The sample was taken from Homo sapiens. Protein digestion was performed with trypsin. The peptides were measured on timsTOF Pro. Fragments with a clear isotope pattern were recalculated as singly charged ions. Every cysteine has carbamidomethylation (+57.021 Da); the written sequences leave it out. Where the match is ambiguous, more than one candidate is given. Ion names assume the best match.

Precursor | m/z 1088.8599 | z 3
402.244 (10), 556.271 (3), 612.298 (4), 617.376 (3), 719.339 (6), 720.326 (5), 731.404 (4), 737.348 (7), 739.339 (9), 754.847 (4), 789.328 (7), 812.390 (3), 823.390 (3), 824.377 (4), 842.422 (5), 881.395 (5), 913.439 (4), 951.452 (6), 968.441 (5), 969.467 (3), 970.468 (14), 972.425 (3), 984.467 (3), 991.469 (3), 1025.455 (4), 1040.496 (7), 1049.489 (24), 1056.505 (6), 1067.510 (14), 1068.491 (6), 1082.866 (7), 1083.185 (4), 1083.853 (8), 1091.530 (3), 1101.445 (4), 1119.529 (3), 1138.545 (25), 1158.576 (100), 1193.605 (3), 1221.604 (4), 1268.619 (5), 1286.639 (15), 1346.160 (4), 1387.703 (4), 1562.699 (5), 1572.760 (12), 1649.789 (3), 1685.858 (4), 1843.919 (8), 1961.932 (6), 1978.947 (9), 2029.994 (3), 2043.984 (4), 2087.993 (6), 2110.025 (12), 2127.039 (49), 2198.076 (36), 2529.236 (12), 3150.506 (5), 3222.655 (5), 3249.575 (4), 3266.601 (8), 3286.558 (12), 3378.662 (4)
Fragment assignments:
mz,ion
402.244,y3
556.271,b6-H2O
719.339,b7-H2O
720.326,b7-NH3
731.404,y6
737.348,b7
824.377,b8
842.422,y7-NH3
881.395,b9
913.439,y17-H2O 2+
968.441,b10
1049.489,b11-H2O
1067.510,b11
1082.866,parent-H2O 3+
1083.185,parent-NH3 3+
1138.545,b12
1158.576,y10
1268.619,y11-H2O
1286.639,y11
1346.160,y26 2+
1387.703,y12
1562.699,b17-NH3
1572.760,y14
1685.858,y15
1843.919,y17
1961.932,b21-NH3
1978.947,b21
2029.994,y19
2110.025,y20-NH3
2127.039,y20
2198.076,y21
Top candidate: ISNSATYSGSVAPAN(+0.98)SALGQTQPSDQDTLVQR
Confidence: 95%
Modifications: deamidation on N15
Theoretical neutral mass: 3263.5542 Da
Intensity explained: 69%
Bond coverage: 16 of 31
Taxon: Homo sapiens
Measured neutral mass: 3263.558 Da